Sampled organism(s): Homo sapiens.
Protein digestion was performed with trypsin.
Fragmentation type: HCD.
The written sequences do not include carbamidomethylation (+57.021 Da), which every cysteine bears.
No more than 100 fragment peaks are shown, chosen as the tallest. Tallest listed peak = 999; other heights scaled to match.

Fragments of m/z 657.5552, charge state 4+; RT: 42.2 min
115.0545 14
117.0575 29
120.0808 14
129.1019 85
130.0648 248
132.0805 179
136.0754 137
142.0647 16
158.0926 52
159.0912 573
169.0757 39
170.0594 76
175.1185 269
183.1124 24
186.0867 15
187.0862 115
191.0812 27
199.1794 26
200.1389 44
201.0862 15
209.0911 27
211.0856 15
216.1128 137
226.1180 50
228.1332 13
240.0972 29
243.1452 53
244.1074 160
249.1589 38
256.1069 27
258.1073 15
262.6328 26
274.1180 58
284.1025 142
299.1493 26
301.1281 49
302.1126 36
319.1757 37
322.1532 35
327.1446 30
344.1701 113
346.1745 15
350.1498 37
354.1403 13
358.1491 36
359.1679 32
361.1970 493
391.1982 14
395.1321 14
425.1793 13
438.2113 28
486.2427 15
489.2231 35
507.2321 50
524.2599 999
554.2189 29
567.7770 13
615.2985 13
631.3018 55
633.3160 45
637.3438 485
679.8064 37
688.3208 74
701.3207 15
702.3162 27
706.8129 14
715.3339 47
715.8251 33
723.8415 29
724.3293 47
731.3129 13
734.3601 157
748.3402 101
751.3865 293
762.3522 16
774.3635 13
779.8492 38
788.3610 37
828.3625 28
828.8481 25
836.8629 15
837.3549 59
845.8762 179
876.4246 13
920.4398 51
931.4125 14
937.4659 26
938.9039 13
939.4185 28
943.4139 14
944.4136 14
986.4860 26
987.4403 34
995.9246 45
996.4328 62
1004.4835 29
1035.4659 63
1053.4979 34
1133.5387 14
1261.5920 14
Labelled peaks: y1 +R (175.1185) | y2 +W (361.1970) | y3 +Y (524.2599) | y3++ (262.6328) | y4 +L (637.3438) | y4++ (319.1757) | y5 +N (751.3865) | y6 +W (937.4659) | b2 +GW (244.1074) | b3 +N (358.1491) | b4 +K (486.2427) | b5 +F (633.3160) | b6 +D (748.3402) | b7 +K (876.4246) | b8 +Q (1004.4835) | b9 +E (1133.5387) | b10 +Q (1261.5920) | b10++ (631.3018) | b11++ +N (688.3208) | b12++ +A (723.8415) | b13++ +E (788.3610) | b14++ +D (845.8762) | b15++ +W (938.9039) | b16++ +N (995.9246) | y1-NH3 (158.0926) | y2-NH3 (344.1701) | y3-NH3 (507.2321) | y5-NH3 (734.3601) | y6-NH3 (920.4398) | y7-NH3 (1035.4659) | b5-H2O (615.2985) | b6-NH3 (731.3129) | b8-H2O (986.4860) | b11-NH3++ (679.8064) | b12-NH3++ (715.3339) | b13-NH3++ (779.8492) | b14-H2O++ (836.8629) | b14-NH3++ (837.3549) | a2 (216.1128) | int NA (186.0867) | int NL-CO (200.1389) | int AE (201.0862) | int NL (228.1332) | int QE-H2O (240.0972) | int NK (243.1452) | int QE (258.1073) | int DW-CO (274.1180) | int WN (301.1281) | int DW (302.1126) | int YW-CO (322.1532) | int YW (350.1498) | int KFD (391.1982) | imm F (120.0808) | imm Y (136.0754) | imm W (159.0912) | b16++ 13C (996.4328)
Suggested sequence: GWNKFDKQEQNAEDWNLYWR, probability 0.99
PTMs: none
Formula: C120H163N33O35
Precursor mass error: -2.8 ppm
Explained intensity: 76%
Protein match: Probable tubulin polyglutamylase TTLL2 (TTLL2, Q9BWV7)
Position in protein: 107-126
Protein's organism: Homo sapiens
Measured neutral mass: 2626.192 Da